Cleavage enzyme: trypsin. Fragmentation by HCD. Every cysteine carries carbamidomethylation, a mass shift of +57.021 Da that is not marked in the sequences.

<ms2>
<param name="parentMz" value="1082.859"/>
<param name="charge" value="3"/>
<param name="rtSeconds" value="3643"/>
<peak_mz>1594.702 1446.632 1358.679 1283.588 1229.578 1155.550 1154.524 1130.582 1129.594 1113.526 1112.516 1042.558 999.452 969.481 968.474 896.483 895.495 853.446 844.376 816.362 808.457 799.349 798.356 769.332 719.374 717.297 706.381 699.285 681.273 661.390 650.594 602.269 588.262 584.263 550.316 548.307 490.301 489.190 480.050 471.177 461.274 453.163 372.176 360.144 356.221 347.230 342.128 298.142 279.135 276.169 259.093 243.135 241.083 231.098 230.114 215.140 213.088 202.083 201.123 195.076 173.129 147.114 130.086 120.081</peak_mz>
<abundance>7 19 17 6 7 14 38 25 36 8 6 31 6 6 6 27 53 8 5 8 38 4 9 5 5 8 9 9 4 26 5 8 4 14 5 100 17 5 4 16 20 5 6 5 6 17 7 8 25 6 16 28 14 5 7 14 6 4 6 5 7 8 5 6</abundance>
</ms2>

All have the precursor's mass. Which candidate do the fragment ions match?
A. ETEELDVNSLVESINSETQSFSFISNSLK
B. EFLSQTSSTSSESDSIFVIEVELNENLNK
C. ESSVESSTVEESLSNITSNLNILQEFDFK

A

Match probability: 0.99
Explained peaks:
- 548.307: y_5
- 895.495: y_8
- 808.457: y_7
- 1129.594: y_10
- 1042.558: y_9
- 243.135: int(EL)
- 661.390: y_6
- 461.274: y_4
- 347.230: y_3
- 259.093: int(EE)
- 471.177: b_4-H2O
- 584.263: b_5-H2O
- 241.083: int(EE-H2O)
- 215.140: int(EL-CO)
- 798.356: b_7-H2O
- 699.285: b_6-H2O
- 717.297: b_6
- 147.114: y_1
- 816.362: b_7
- 602.269: b_5
- 173.129: int(SL-CO)
- 342.128: b_3-H2O
- 230.114: int(TQ)
- 120.081: Imm-F
- 213.088: b_2-H2O
- 372.176: int(EEL)
- 201.123: int(SL)
- 1112.516: b_10-H2O
- 130.086: y_1-NH3
- 231.098: b_2
- 489.190: b_4
- 360.144: b_3
- 202.083: int(NS)